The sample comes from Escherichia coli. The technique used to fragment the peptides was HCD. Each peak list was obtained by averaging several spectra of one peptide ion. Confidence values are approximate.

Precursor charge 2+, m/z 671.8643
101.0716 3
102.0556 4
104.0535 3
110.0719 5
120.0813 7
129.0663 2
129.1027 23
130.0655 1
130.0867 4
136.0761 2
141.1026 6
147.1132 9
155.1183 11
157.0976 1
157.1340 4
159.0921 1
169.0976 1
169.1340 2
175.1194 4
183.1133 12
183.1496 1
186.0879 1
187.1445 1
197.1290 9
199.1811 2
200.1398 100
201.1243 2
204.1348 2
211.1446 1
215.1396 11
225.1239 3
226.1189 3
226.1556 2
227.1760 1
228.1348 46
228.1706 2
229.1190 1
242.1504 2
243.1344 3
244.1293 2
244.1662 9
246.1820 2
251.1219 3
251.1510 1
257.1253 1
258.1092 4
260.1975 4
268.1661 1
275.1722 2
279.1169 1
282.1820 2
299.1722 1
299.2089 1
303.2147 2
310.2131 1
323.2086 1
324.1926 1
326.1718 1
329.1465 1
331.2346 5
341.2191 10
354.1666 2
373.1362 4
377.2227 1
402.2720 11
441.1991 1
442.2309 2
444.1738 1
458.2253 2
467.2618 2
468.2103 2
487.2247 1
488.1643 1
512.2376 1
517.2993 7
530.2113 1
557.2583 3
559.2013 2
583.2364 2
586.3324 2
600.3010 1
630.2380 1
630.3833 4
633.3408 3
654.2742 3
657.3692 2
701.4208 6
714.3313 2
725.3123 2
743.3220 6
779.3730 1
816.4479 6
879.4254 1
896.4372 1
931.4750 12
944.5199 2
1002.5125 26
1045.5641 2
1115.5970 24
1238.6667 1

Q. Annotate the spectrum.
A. y1 +K 147.1132, y2 +L 260.1975, y3 +A 331.2346, y4 +A 402.2720, y5 +D 517.2993, y6 +L 630.3833, y7 +A 701.4208, y8 +D 816.4479, y9 +D 931.4750, y10 +A 1002.5125, y11 +I 1115.5970, b2 +NI 228.1348, b3 +I 341.2191, y1-H2O 129.1027, y1-NH3 130.0867, b3-H2O 323.2086, b3-NH3 324.1926, a2 200.1398, internal-II-CO 199.1811, internal-LD-CO 201.1243, internal-II 227.1760, internal-LD 229.1190, internal-DAA 258.1092, internal-ADDA 373.1362

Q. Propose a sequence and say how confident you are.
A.
- NIIADDALDAALK [high]

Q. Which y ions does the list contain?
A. y1, y2, y3, y4, y5, y6, y7, y8, y9, y10 and y11.

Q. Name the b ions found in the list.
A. b2 and b3.